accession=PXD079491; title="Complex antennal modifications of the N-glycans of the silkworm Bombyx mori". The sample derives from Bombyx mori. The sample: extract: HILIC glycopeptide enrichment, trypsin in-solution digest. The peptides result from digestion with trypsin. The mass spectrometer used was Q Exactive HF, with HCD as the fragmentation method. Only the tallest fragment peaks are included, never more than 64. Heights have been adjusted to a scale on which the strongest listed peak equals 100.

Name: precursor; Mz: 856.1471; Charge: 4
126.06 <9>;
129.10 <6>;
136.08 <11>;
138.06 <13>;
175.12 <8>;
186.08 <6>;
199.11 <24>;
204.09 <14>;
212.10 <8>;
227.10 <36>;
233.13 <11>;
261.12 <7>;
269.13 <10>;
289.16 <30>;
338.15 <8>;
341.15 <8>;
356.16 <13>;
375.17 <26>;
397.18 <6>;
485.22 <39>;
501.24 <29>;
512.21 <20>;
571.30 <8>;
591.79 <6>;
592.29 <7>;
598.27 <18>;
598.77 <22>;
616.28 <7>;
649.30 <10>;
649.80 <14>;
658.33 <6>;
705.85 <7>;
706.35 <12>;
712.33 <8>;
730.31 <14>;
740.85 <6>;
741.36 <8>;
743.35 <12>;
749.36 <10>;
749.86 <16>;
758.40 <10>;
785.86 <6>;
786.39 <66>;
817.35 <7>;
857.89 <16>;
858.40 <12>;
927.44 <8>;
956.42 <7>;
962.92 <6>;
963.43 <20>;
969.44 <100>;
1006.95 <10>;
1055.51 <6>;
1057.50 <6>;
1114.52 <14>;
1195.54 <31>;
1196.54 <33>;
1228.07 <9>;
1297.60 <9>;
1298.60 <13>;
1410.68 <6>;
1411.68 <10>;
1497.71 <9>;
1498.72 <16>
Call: (cam)-RPPYSQPGNQDISPGGGSPYNPEPENQPDNR
Match confidence: 0.25
Could also be: none of these [0.75]
Fragment annotation: 175.12 [y1], 289.16 [y2], 501.24 [y4], 743.35 [y6], 969.44 [y8], 485.22 [y8^2], 1195.54 [y10], 598.27 [y10^2], 962.92 [y18^2], 571.30 [b4], 658.33 [b5], 786.39 [b6], 591.79 [b10^2], 1297.60 [b11], 649.30 [b11^2], 1410.68 [b12], 705.85 [b12^2], 1497.71 [b13], 749.36 [b13^2], 740.85 [b13-17^2], 758.40 [a6], 199.11 [internal PE-28], 212.10 [internal NP], 227.10 [internal PE], 233.13 [internal PY-28], 261.12 [internal PY], 269.13 [internal PGN], 341.15 [internal NPE], 356.16 [internal PGGGS], 375.17 [internal PYN], 397.18 [internal QPGN], 512.21 [internal PGNQD], 136.08 [Y immonium], 592.29 [b10^2 13C], 598.77 [y10^2 13C], 649.80 [b11^2 13C], 741.36 [b13-17^2 13C], 749.86 [b13^2 13C], 1196.54 [y10 13C], 1298.60 [b11 13C], 1411.68 [b12 13C], 1498.72 [b13 13C]